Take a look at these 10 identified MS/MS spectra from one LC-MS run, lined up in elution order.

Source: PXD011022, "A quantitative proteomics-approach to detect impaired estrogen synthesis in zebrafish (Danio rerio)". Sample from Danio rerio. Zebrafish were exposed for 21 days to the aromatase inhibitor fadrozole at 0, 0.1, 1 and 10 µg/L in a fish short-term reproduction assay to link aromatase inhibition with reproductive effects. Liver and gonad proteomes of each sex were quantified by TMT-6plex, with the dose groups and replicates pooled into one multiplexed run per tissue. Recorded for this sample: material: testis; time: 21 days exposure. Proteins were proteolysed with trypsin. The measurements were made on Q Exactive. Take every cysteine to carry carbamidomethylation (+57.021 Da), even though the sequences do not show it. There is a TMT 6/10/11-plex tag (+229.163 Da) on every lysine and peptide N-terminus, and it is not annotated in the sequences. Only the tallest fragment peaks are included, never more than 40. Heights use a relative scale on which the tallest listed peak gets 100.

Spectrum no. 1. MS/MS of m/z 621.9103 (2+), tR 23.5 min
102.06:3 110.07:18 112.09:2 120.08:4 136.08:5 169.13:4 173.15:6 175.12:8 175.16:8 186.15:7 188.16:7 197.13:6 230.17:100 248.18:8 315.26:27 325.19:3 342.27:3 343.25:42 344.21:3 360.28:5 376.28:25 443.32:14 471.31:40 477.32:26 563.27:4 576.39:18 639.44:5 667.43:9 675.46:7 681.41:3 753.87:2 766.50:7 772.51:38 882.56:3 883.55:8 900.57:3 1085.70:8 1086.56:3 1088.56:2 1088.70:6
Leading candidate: LQPVVTK - 0.99
Formula: C52[13C]8H105N11[15N]2O14 | Theoretical neutral mass: 1241.8113 Da | Mass error: -4.2 ppm
Annotation: internal PV-CO 169.13; internal PV 197.13; intact tag 230.17; a(1)+ 315.26; internal QPV 325.19; b(1)+ 343.25; y(1)+ 376.28; a(2)+ 443.32; b(2)+ 471.31; y(2)+ 477.32; y(3)+ 576.39; a(4)+ 639.44; b(4)+ 667.43; y(4)+ 675.46; b(5)+ 766.50; y(5)+ 772.51; y(6)-H2O+ 882.56; y(6)-NH3+ 883.55; y(6)+ 900.57

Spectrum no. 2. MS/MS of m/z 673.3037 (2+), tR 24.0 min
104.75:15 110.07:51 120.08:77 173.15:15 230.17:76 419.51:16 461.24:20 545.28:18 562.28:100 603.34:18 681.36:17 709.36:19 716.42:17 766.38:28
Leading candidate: ACTFGNCISS - 0.90
Formula: C52[13C]4H89N14[15N]O19S2 | Theoretical neutral mass: 1344.6005 Da | Mass error: -5.7 ppm
Annotation: immonium F 120.08; intact tag 230.17; b(2)+ 461.24; b(3)+ 562.28; a(4)+ 681.36; b(4)+ 709.36; b(5)+ 766.38

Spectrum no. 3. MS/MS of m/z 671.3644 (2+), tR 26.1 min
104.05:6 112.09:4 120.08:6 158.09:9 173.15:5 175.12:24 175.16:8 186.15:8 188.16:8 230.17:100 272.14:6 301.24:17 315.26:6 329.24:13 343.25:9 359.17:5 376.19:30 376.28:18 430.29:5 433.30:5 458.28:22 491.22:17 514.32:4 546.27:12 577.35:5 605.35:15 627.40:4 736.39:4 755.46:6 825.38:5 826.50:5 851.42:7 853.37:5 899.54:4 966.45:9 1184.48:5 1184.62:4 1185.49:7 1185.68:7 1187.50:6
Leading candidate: GSGDFCIK - 0.90
Formula: C53[13C]8H98N12[15N]2O17S | Theoretical neutral mass: 1340.7164 Da | Mass error: -1.6 ppm
Annotation: immonium F 120.08; intact tag 230.17; y(1)+ 376.28; b(4)+ 546.27; a(6)+ 825.38; b(6)+ 853.37; b(7)+ 966.45
Likely interfering peptide: VEFMDDSNR (2+, m/z 671.32): y(1)+ 175.12; y(3)+ 376.19; b(2)+ 458.28; y(4)+ 491.22; b(3)+ 605.35; b(4)+ 736.39; b(5)+ 851.42

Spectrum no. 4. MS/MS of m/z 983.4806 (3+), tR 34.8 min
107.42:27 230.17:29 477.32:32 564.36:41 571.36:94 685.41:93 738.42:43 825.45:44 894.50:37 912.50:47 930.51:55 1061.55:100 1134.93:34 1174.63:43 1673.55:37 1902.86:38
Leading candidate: LLDGGASSMISTGGGGGGGSSSTSSSSTK - 0.90
Formula: C112[13C]8H204N32[15N]2O49S | Theoretical neutral mass: 2947.4446 Da | Mass error: -8.4 ppm
Annotation: intact tag 230.17; y(2)+ 477.32; y(3)+ 564.36; b(3)+ 571.36; b(5)+ 685.41; y(5)+ 738.42; y(6)+ 825.45; b(8)-H2O+ 912.50; b(8)+ 930.51; b(9)+ 1061.55; b(10)+ 1174.63

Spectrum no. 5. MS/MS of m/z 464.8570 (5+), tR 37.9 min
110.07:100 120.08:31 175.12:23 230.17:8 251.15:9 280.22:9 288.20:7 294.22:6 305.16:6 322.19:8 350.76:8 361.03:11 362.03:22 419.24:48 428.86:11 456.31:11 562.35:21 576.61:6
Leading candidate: KIPNPDHFEDLHPFR - 0.99
Formula: C102[13C]8H164N26[15N]2O27 | Theoretical neutral mass: 2319.2530 Da | Mass error: -1.9 ppm
Annotation: immonium H 110.07; immonium F 120.08; y(1)+ 175.12; intact tag 230.17; internal LH 251.15; b(1)++ 294.22; y(2)+ 322.19; b(2)++ 350.76; y(3)+ 419.24; b(4)++ 456.31; b(6)++ 562.35

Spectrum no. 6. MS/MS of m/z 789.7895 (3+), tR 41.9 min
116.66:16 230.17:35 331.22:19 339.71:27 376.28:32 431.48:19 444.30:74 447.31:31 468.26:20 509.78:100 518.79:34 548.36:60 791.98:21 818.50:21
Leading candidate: TLPHAGETLQLTSIQTAK - 0.90
Formula: C99[13C]8H181N25[15N]2O32 | Theoretical neutral mass: 2366.3575 Da | Mass error: -4.6 ppm
Annotation: intact tag 230.17; b(1)+ 331.22; b(4)++ 339.71; y(1)+ 376.28; b(2)+ 444.30; y(2)+ 447.31; b(7)++ 468.26; b(8)-H2O++ 509.78; b(8)++ 518.79; y(3)+ 548.36

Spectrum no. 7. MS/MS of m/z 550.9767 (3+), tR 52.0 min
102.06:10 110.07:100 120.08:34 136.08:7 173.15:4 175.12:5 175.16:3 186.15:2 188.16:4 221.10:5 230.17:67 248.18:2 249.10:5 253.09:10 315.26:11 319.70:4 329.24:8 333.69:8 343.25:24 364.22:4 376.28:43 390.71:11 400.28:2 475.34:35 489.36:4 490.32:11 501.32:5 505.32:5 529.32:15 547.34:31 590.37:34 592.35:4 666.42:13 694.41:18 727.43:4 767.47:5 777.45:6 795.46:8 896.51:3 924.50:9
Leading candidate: LFGFTEHDVK - 0.99
Formula: C72[13C]8H121N15[15N]2O20 | Theoretical neutral mass: 1649.9183 Da | Mass error: -6.1 ppm
Annotation: immonium E 102.06; immonium H 110.07; immonium F 120.08; intact tag 230.17; internal HD 253.09; a(1)+ 315.26; b(1)+ 343.25; y(4)++ 364.22; y(1)+ 376.28; y(2)+ 475.34; b(2)+ 490.32; b(3)+ 547.34; y(3)+ 590.37; a(4)+ 666.42; b(4)+ 694.41; y(4)+ 727.43; a(5)+ 767.47; b(5)-H2O+ 777.45; b(5)+ 795.46; a(6)+ 896.51; b(6)+ 924.50

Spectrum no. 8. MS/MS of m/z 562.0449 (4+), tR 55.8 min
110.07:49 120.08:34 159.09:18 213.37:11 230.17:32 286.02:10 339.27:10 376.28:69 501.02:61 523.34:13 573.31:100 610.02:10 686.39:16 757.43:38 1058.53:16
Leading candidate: IDDIAWDHTPNNTFK - 0.90
Formula: C96[13C]8H155N23[15N]2O30 | Theoretical neutral mass: 2244.1581 Da | Mass error: -3.4 ppm
Annotation: immonium H 110.07; immonium F 120.08; immonium W 159.09; intact tag 230.17; y(1)+ 376.28; y(2)+ 523.34; b(3)+ 573.31; b(4)+ 686.39; b(5)+ 757.43; b(7)+ 1058.53

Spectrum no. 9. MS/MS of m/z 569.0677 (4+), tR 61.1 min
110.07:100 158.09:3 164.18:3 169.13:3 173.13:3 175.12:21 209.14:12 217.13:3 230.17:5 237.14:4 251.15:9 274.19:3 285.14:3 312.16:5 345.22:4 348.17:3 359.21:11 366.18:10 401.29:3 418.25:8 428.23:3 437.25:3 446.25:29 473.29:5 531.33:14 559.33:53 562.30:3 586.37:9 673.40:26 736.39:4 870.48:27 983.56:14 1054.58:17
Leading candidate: ESLPVDLHVPFHSLQAVR - 0.99
Formula: C101[13C]4H166N27[15N]O28 | Theoretical neutral mass: 2272.2531 Da | Mass error: -5.0 ppm
Annotation: immonium H 110.07; y(1)-NH3+ 158.09; y(1)+ 175.12; internal HV-CO 209.14; intact tag 230.17; internal HV 237.14; internal LH 251.15; y(2)+ 274.19; internal FH 285.14; internal PVD 312.16; y(3)+ 345.22; b(1)+ 359.21; internal DLH 366.18; a(2)+ 418.25; b(2)-H2O+ 428.23; b(2)+ 446.25; y(4)+ 473.29; a(3)+ 531.33; b(3)+ 559.33; internal PVDLH 562.30; y(5)+ 586.37; y(6)+ 673.40; b(6)+ 870.48; b(7)+ 983.56; y(9)+ 1054.58

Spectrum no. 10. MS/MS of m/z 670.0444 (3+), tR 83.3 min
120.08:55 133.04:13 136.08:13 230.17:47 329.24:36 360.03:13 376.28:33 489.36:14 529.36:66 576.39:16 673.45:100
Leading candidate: VLSPSCLDSFPSLK - 0.90
Formula: C85[13C]8H152N18[15N]2O26S | Theoretical neutral mass: 2007.1116 Da | Mass error: -0.1 ppm
Annotation: immonium F 120.08; immonium C(cam) 133.04; intact tag 230.17; b(1)+ 329.24; y(1)+ 376.28; y(2)+ 489.36; b(3)+ 529.36; y(3)+ 576.39; y(4)+ 673.45